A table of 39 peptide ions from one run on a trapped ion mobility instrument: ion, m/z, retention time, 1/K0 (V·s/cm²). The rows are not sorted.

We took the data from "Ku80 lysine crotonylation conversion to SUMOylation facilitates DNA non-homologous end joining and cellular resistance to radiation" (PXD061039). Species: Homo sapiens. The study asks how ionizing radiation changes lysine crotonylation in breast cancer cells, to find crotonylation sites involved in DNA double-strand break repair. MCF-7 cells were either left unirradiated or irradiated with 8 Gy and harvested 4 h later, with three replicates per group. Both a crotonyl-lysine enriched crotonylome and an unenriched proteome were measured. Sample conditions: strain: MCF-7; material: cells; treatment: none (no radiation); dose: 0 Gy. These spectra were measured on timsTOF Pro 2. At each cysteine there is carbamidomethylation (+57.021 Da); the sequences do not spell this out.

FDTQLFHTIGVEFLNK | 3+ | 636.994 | 55.1 min | 0.866
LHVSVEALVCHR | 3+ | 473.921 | 31.9 min | 0.817
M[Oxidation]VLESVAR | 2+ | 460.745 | 18.5 min | 0.867
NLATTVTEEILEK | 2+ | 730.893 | 51.9 min | 1.033
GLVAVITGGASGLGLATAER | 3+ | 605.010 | 53.1 min | 0.945
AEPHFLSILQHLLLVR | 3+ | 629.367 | 59.9 min | 0.908
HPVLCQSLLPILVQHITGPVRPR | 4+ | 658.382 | 51.7 min | 0.880
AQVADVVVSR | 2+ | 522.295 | 24.1 min | 0.870
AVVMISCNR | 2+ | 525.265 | 24.4 min | 0.856
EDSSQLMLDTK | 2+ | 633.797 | 27.6 min | 0.950
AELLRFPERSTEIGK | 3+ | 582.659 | 37.7 min | 0.894
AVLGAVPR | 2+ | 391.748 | 21.8 min | 0.768
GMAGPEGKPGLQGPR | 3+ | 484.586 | 16.5 min | 0.805
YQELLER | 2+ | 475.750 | 24.5 min | 0.843
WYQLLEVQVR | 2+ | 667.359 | 49.2 min | 0.960
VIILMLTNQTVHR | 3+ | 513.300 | 43.4 min | 0.814
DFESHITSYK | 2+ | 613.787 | 24.7 min | 0.919
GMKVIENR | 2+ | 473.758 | 13.2 min | 0.835
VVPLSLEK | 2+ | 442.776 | 33.9 min | 0.871
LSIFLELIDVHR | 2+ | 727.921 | 52.9 min | 1.037
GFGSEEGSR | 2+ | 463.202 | 12.3 min | 0.798
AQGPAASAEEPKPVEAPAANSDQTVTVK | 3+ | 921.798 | 24.4 min | 1.013
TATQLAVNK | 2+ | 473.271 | 15.7 min | 0.816
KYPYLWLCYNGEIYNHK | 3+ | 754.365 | 42.5 min | 1.013
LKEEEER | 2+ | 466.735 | 9.7 min | 0.820
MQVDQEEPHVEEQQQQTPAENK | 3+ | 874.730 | 19.3 min | 0.957
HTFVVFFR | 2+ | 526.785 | 41.0 min | 0.895
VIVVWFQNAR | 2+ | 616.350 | 48.4 min | 0.960
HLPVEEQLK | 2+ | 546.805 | 18.5 min | 0.892
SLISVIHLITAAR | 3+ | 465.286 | 55.1 min | 0.785
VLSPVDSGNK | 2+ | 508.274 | 19.4 min | 0.859
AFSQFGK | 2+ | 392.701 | 21.4 min | 0.754
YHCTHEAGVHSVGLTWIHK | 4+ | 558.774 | 24.2 min | 0.845
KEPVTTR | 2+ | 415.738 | 9.3 min | 0.760
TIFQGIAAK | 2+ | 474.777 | 32.9 min | 0.828
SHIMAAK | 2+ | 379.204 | 10.5 min | 0.784
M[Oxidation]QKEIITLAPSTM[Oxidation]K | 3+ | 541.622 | 35.5 min | 0.786
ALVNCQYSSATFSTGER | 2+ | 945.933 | 31.3 min | 1.124
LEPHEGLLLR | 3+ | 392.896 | 29.8 min | 0.748